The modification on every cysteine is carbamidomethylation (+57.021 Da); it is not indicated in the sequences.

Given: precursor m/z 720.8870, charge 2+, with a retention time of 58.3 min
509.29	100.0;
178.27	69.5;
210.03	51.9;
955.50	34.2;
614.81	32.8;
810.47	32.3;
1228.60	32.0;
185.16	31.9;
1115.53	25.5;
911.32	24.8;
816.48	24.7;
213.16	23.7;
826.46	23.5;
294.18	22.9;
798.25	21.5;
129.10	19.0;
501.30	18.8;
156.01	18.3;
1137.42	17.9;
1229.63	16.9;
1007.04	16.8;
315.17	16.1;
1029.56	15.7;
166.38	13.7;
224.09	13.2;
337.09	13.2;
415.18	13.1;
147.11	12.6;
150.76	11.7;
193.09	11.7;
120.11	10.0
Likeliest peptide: LVLCEVFKYNR, 0.90
PTMs: only the fixed ones
Chemical formula: C66H105N17O17S
Backbone bonds with an ion: 4 of 10
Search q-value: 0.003
Order taken from the database: L1-V2, V6-R11
Matched peaks:
a2 185.16
b2 213.16
y9^2+ 614.81
y6 826.46
y7 955.50
y8 1115.53
y9 1228.60

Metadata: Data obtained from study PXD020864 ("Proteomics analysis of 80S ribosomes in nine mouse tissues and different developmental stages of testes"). The sample was obtained from Mus musculus. 80S monosomes isolated; proteins extracted in urea buffer, trypsin digested, desalted on tC18 Sep-Pak; nanoLC (Easy-nLC 1200, PepMap C18 trap and 25 cm analytical column) coupled to Orbitrap Fusion Lumos. Sample details: material: brain; time: adult; extract: 80S ribosome (monosome) proteins. The proteins had been digested by trypsin. The peptide ions were fragmented by HCD; the mass spectrometer was Orbitrap Fusion Lumos.